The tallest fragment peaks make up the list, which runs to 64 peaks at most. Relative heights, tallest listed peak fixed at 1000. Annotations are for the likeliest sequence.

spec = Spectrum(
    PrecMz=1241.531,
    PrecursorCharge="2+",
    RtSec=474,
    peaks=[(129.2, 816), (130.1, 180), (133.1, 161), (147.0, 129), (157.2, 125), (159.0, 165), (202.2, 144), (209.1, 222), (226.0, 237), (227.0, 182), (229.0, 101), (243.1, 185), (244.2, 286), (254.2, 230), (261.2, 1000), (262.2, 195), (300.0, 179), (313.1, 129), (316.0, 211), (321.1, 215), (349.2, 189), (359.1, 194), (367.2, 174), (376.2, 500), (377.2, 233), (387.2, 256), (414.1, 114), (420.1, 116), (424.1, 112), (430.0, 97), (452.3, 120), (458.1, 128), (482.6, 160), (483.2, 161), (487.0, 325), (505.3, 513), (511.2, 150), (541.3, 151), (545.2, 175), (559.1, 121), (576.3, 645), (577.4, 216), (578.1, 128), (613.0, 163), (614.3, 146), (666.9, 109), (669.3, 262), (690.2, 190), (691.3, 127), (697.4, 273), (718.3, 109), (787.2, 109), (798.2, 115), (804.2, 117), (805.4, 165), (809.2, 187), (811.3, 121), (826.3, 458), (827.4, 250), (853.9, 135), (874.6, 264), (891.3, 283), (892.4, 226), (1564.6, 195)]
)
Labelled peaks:
261.2 → y2
129.2 → a1
576.3 → y5
505.3 → y4
376.2 → y3
826.3 → b7
244.2 → y2-NH3
891.3 → y8
697.4 → b6
827.4 → b7 13C
254.2 → b2
577.4 → y5 13C
359.1 → y3-NH3
690.2 → y6
349.2 → b3-H2O
243.1 → y2-H2O
367.2 → b3
159.0 → immonium W
147.0 → y1
804.2 → y7
666.9 → b11++
Rank 1: RPIGSWEC[Carbamidomethyl]SVC[Carbamidomethyl]C[Carbamidomethyl]VSNNAEDNK (confidence 0.99)
Mods: carbamidomethylation on C8, carbamidomethylation on C11 and carbamidomethylation on C12; Theoretical neutral mass: 2481.0471 Da; Share of listed intensity explained: 49%; Bonds covered: 13 of 20; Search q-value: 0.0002; Order not fixed by the main ion series: R1-P2, G4-W6, C8-C11, C12-V13

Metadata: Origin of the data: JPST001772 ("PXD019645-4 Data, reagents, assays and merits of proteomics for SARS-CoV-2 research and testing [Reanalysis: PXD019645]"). The peptides come from proteins digested with trypsin. Data acquired on Orbitrap Fusion Lumos. Fragment tolerance: 0.5 m/z.